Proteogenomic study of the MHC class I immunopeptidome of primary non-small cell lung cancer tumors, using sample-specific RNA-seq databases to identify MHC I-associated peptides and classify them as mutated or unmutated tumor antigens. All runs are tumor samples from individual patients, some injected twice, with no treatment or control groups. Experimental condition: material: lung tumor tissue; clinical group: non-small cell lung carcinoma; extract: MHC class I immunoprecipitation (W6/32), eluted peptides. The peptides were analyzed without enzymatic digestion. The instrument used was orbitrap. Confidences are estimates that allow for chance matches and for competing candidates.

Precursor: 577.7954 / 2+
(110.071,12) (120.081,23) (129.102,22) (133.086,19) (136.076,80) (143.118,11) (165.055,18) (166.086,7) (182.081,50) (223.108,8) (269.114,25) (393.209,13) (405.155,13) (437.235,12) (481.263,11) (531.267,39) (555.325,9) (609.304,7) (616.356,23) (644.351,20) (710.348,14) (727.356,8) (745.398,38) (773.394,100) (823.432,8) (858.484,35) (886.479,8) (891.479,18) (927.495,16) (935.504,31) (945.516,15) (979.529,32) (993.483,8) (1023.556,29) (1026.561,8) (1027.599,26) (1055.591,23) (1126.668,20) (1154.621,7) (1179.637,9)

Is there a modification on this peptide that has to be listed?
No modification to report.

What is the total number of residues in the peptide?
It has 9 residues.

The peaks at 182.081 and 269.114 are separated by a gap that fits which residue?
The gap amounts to 87.033; the matching residue is serine (S) at residue mass 87.032.

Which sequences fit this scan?
1) RYPNIELSY - confident

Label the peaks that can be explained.
773.394: b6; 136.076: immonium Y; 182.081: y1; 531.267: b4; 745.398: a6; 858.484: a7; 269.114: y2; 616.356: a5; 644.351: b5; 886.479: b7